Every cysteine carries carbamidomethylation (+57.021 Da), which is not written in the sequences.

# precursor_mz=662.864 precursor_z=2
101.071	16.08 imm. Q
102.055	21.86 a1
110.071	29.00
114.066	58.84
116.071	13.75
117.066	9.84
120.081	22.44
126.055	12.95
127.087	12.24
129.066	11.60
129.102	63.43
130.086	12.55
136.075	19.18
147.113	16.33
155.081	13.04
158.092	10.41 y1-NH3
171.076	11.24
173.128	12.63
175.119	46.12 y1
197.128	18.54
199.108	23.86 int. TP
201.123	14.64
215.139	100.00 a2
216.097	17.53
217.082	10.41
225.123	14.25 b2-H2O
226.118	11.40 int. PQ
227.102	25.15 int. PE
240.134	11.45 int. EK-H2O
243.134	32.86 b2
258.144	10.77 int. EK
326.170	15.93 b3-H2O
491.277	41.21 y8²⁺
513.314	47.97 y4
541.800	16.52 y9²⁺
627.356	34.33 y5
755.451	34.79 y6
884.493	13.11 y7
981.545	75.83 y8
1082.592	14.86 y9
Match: EITPEKNPQLR
Confidence: confident
Other contenders: -
Modified residues: none; Formula: C57H97N17O19; Intensity explained: 62%; Cleavages seen: 7 of 10; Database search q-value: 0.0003

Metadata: Digestion of the proteins employed trypsin.